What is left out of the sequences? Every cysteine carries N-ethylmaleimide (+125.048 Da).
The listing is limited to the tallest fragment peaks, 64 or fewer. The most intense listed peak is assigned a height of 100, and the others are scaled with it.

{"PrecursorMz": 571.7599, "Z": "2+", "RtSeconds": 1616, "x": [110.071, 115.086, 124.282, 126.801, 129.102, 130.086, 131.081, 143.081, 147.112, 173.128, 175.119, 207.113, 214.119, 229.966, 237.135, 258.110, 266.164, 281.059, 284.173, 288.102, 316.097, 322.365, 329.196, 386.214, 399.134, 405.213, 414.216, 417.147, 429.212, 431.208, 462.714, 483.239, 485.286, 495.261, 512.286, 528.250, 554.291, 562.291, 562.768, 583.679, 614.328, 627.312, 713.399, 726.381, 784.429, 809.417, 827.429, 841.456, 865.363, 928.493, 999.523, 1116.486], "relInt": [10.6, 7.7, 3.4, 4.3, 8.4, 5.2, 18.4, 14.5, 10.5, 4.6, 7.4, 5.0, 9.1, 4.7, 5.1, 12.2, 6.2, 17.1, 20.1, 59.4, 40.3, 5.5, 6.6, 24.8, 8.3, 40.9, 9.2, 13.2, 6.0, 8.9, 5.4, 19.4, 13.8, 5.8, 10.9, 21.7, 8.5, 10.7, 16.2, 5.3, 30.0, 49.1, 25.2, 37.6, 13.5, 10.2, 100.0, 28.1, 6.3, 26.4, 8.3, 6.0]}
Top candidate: SCTVDEVHK
Probability correct: 99%
Could also be: none
Mods: only the fixed ones
Elemental formula: C47H75N13O18S
Calculated mass: 1141.5074 Da
Precursor error: -1.9 ppm
Bond coverage: 7 of 8
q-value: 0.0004
Stretches of unproven order: E6-V7
Labelled peaks:
827.429 → y7
288.102 → a2
627.312 → y5
405.213 → y7-H2O++
316.097 → b2
726.381 → y6
528.250 → y8++
284.173 → y2
417.147 → b3
512.286 → y4
110.071 → immonium H
147.112 → y1
809.417 → y7-H2O
414.216 → y7++
129.102 → y1-H2O
399.134 → b3-H2O
266.164 → y2-H2O
495.261 → y4-NH3
130.086 → y1-NH3
237.135 → int(VH)

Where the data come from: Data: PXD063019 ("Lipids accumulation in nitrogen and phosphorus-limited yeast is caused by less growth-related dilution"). Species in the dataset: Yarrowia lipolytica and Rhodotorula toruloides. The protease used was trypsin. The method of fragmentation was HCD.